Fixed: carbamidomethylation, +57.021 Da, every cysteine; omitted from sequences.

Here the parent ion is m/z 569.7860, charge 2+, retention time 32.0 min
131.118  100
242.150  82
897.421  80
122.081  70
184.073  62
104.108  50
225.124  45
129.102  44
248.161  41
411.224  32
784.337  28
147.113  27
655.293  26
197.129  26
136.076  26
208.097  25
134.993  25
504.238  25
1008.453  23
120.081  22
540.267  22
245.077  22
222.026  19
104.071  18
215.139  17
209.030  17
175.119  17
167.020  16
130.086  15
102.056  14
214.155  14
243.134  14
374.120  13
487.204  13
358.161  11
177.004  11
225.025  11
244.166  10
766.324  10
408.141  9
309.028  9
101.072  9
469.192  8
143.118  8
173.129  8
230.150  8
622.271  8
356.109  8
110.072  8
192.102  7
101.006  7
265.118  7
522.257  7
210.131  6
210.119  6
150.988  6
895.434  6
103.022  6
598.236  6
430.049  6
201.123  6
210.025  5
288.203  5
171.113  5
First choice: LQLEDEYTK (prob. 99%)
Mods: none
Molecular formula: C50H79N11O19
Calculated mass: 1137.5554 Da
Matched intensity: 48%
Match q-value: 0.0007
Neutral mass: 1137.557 Da
Order not shown by the fragments: L1-Q2
Peak labels:
y1	147.113
y2	248.161
y3	411.224
y4	540.267
y5	655.293
y6	784.337
y7	897.421
b2	242.150
y1-H2O	129.102
y1-NH3	130.086
y2-H2O	230.150
y4-H2O	522.257
y6-H2O	766.324
y8-NH3	1008.453
y8-H2O^2	504.238
b2-NH3	225.124
a2	214.155
int(EDE-H2O)	356.109
int(LED)	358.161
int(EDE)	374.120
int(DEY)	408.141
int(LEDE)	487.204
immonium Q	101.072
immonium E	102.056
immonium Y	136.076

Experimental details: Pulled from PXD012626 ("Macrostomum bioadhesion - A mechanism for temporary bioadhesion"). Sample from Macrostomum lignano. Sample details: strain: DV1. Proteolysis: trypsin. These are HCD spectra acquired on Q Exactive.